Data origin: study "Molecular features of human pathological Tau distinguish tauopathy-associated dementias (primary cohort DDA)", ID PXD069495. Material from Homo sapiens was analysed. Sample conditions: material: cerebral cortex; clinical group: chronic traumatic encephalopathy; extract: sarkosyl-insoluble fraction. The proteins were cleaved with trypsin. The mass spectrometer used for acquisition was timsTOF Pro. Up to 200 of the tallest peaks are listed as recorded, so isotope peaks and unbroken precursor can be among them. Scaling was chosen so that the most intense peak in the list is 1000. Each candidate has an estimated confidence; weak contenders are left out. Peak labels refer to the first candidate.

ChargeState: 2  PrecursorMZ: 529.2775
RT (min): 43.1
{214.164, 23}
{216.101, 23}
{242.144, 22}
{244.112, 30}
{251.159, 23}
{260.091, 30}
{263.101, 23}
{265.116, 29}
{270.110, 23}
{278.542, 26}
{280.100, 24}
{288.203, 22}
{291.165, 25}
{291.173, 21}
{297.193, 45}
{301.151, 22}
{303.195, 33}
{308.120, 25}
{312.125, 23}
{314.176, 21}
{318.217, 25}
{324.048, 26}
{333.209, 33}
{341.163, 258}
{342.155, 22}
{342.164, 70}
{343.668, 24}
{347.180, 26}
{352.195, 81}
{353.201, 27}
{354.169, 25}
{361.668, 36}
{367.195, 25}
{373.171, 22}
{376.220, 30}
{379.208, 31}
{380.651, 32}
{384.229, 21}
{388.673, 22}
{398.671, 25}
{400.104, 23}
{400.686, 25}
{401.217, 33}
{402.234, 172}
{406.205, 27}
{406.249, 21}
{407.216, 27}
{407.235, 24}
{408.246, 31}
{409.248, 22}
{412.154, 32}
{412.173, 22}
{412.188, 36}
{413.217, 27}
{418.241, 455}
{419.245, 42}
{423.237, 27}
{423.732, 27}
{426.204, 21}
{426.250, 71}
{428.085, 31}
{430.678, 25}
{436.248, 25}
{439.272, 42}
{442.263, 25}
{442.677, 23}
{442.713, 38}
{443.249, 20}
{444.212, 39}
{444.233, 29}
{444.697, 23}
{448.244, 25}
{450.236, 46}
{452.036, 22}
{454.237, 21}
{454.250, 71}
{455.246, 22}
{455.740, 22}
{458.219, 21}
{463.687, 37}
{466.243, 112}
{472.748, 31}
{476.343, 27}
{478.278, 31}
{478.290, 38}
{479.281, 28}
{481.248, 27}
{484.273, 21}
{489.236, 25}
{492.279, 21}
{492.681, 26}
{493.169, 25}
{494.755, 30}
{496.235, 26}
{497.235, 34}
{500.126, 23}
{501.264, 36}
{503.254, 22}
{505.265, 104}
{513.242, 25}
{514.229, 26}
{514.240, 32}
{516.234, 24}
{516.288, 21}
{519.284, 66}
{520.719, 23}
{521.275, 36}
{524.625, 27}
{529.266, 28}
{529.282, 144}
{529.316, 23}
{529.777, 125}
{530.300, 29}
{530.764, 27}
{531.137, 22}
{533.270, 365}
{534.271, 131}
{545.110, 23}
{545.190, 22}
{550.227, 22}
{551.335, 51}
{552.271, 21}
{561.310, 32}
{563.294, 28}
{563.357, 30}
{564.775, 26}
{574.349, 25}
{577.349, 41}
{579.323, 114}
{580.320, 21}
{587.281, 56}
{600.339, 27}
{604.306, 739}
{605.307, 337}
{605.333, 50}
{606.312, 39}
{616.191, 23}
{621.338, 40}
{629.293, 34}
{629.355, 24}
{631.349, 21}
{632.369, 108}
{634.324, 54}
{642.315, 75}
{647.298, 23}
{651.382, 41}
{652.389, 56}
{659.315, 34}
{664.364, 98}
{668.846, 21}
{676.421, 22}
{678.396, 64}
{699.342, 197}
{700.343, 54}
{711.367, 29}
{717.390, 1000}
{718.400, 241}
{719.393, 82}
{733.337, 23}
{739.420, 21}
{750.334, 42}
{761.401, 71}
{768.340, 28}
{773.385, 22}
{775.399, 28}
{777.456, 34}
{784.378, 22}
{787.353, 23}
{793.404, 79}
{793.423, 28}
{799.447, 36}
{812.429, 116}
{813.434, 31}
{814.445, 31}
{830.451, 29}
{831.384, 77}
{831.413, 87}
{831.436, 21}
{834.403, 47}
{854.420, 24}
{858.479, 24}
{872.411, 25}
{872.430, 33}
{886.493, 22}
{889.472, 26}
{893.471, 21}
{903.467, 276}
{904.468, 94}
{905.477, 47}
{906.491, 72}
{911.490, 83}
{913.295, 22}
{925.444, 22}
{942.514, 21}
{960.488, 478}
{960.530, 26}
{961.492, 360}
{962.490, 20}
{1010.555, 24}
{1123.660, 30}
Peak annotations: 418.24 is y4 | 533.27 is y5 | 604.31 is y6 | 717.39 is y7 | 903.47 is y8 | 960.49 is y9 | 341.16 is b3 | 454.25 is b4 | 784.38 is b8 | 401.22 is y4-NH3 | 516.23 is y5-NH3 | 587.28 is y6-NH3 | 426.25 is a4 | 260.09 is int DGS | 342.16 is b3 13C | 419.25 is y4 13C | 534.27 is y5 13C | 605.31 is y6 13C | 606.31 is y6 13C2 | 718.40 is y7 13C | 904.47 is y8 13C | 905.48 is y8 13C2 | 961.49 is y9 13C | 962.49 is y9 13C2
Likeliest peptide: PGWLADGSVR
Posterior probability: 99%
Calculated mass: 1056.5352 Da
Precursor error: +4.9 ppm
Explained intensity: 45%
Backbone bonds with an ion: 7 of 9
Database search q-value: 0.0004
Termini: one end was not made by the enzyme
Order not shown by the fragments: G7-S8, V9-R10